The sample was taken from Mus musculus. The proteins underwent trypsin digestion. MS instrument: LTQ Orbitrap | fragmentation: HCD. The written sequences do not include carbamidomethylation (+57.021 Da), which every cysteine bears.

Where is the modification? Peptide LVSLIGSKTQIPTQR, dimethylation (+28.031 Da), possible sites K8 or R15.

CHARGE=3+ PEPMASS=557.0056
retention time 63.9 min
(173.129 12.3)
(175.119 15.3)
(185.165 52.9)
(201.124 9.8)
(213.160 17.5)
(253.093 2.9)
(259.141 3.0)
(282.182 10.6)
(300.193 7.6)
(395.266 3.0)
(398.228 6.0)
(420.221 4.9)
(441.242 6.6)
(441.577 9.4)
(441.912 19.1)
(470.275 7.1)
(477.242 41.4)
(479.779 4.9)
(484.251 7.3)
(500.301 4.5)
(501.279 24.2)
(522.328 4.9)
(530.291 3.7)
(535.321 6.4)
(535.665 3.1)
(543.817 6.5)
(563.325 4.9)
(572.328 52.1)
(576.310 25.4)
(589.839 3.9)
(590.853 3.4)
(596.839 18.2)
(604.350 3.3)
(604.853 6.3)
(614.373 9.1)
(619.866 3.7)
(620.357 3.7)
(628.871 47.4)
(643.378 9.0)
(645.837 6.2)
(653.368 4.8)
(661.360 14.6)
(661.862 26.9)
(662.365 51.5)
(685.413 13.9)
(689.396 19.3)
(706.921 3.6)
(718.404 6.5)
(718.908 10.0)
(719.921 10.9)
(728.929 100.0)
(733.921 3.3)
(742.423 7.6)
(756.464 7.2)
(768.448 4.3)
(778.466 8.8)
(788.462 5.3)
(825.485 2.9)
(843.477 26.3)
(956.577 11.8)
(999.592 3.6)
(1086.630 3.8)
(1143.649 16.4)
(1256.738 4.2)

K8 bears the modification, and the peptide is LVSLIGSK(+28.03)TQIPTQR. Modification at K8 explains y1 at 175.119, y4 at 501.279 and y7 at 843.477; modification at R15 does not.

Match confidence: 90%
Assignments: 173.129 -> internal-SL-28 | 175.119 -> y1 | 185.165 -> a2 | 201.124 -> internal-SL | 213.160 -> b2 | 282.182 -> b3-18 | 300.193 -> b3 | 395.266 -> b4-18 | 484.251 -> y4-17 | 500.301 -> y8^2 | 501.279 -> y4 | 543.817 -> y9^2 | 563.325 -> y10-18^2 | 572.328 -> y10^2 | 619.866 -> y11-18^2 | 620.357 -> y11-17^2 | 628.871 -> y11^2 | 685.413 -> y12^2 | 719.921 -> y13-18^2 | 728.929 -> y13^2 | 742.423 -> y6 | 778.466 -> y14^2 | 843.477 -> y7 | 999.592 -> y8 | 1086.630 -> y9 | 1143.649 -> y10 | 1256.738 -> y11